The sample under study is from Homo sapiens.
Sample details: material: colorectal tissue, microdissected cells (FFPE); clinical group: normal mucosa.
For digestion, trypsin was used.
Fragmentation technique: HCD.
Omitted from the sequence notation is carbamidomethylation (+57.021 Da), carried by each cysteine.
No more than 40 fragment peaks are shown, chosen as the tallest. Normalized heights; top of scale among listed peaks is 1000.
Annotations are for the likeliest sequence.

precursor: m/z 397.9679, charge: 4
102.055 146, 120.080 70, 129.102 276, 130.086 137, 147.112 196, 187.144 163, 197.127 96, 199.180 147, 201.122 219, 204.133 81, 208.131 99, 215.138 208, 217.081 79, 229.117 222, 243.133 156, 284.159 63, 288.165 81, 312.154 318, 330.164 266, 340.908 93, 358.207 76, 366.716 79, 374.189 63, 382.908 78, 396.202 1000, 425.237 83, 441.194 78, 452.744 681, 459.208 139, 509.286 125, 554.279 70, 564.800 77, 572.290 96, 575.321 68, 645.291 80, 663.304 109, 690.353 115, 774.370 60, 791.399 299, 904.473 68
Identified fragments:
147.112  y1 +K
204.133  y2 +G
575.321  y5 +RQS
288.165  y5(2+)
690.353  y6 +D
791.399  y7 +T
396.202  y7(2+)
904.473  y8 +I
452.744  y8(2+)
509.286  y9(2+) +I
229.117  b2 +ID
330.164  b3 +T
572.290  b5 +IE
129.102  y1-18
130.086  y1-17
774.370  y7-17
564.800  y10-18(2+)
312.154  b3-18
425.237  b4-18
554.279  b5-18
201.122  a2
187.144  int TI-28
197.127  int TI-18
215.138  int TI
217.081  int DT
243.133  int IE
459.208  int DTIE
102.055  imm(E)
Matches:
#1 IDTIEIITDRQSGK | high, 99%
Modifications: none
Calculated mass: 1587.8468 Da
Precursor mass error: -2.7 ppm
Share of listed intensity explained: 84%
Backbone bonds with an ion: 9 of 13
Precursor neutral mass: 1587.842 Da